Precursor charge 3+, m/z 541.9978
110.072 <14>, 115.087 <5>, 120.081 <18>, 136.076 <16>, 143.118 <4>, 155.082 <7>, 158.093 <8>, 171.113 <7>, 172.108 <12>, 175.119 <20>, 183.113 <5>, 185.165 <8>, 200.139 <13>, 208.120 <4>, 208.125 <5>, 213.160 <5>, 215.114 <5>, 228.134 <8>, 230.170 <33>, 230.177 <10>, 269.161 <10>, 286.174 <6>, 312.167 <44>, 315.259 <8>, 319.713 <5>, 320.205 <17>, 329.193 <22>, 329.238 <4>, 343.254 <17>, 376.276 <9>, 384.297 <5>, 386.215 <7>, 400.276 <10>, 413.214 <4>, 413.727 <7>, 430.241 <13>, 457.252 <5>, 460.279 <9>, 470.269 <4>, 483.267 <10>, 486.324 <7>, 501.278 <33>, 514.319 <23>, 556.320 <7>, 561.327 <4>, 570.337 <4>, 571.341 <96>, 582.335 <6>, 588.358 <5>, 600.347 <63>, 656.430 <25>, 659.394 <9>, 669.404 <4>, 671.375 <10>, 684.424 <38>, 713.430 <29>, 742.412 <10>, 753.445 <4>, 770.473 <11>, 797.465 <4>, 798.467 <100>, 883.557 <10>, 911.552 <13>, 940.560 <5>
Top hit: [+229.1629]-LGNGINIIVATPGR, probability 99%
PTMs: a TMT 6/10/11-plex tag on the N-terminus | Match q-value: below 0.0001 | Observed mass: 1622.972 Da | Order not fixed by the main ion series: P12-G13
Peak assignments:
* 143.118 = int(GI-CO)
* 155.082 = int(PG)
* 158.093 = y1-NH3
* 171.113 = int(GI)
* 175.119 = y1
* 185.165 = int(IV-CO)
* 200.139 = int(IN-CO)
* 213.160 = int(IV)
* 215.114 = y2-NH3
* 228.134 = int(IN)
* 230.170 = cleaved tag
* 312.167 = y3-NH3
* 315.259 = a1
* 329.193 = y3
* 343.254 = b1
* 400.276 = b2
* 413.214 = y4-NH3
* 430.241 = y4
* 483.267 = y5-H2O
* 486.324 = a3
* 501.278 = y5
* 514.319 = b3
* 571.341 = b4
* 582.335 = y6-H2O
* 600.347 = y6
* 656.430 = a5
* 684.424 = b5
* 713.430 = y7
* 770.473 = a6
* 798.467 = b6
* 883.557 = a7
* 911.552 = b7
* 940.560 = y9

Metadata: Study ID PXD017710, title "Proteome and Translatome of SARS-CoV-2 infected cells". Species sampled: Homo sapiens. Experimental condition: run type: fraction series; material: cells; fraction: 7. The digesting enzyme was trypsin. MS instrument: Q Exactive HF | fragmentation: HCD.